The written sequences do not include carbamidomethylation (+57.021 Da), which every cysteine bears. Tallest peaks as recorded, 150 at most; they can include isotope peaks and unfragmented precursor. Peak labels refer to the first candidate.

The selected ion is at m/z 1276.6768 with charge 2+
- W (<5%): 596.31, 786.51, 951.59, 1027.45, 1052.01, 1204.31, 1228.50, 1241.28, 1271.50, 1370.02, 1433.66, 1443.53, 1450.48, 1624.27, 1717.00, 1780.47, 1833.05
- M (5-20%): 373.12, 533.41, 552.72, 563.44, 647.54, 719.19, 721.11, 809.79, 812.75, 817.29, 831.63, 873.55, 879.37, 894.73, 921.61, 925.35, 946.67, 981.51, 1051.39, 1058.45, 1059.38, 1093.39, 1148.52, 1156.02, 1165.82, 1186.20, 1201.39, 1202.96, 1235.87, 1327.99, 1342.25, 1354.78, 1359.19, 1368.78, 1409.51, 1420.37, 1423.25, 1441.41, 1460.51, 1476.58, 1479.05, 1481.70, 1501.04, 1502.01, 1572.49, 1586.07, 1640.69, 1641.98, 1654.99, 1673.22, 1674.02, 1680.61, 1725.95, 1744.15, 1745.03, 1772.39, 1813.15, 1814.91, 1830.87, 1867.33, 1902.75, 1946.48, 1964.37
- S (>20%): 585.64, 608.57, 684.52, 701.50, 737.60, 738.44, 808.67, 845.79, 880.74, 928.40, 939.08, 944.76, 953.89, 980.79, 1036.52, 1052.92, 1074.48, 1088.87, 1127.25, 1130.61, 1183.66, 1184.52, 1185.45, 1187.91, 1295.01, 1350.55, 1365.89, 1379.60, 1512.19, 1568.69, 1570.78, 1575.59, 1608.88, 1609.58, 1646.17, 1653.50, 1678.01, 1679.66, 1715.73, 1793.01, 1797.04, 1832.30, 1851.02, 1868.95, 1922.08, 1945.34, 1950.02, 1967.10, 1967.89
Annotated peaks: 373.12 y3, 585.64 y5, 684.52 y6, 1074.48 y9, 1202.96 y10, 1365.89 y11, 1608.88 y13, 1679.66 y14, 1793.01 y15, 1922.08 y16, 873.55 b7, 944.76 b8, 1350.55 b11, 1641.98 b13, 1868.95 b15, 1967.89 b16, 894.73 y8-NH3, 1851.02 b15-H2O, 1950.02 b16-H2O, 1680.61 y14+i
Call: LEQLFELADQYQYQVVLVEPK
Confidence: almost certain
Next best: none found
Chemical formula: C119H182N26O36
Precursor error: +7.1 ppm
Matched intensity: 32%
Protein match: 2',3'-cyclic-nucleotide 3'-phosphodiesterase (CNP, P06623)
Taxon: Bos taurus
Measured neutral mass: 2551.339 Da
Order taken from the database: L1-F5, D9-Q10, Q14-V15, L17-V18, E19-K21

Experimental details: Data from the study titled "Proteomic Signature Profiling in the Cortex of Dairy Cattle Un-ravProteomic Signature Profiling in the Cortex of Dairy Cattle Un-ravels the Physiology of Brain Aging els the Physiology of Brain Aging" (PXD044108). Species: Bos taurus. The digestion used trypsin. MS2 spectra: CID, acquired on LTQ Orbitrap. Expect fragment mass errors of up to 0.5 m/z.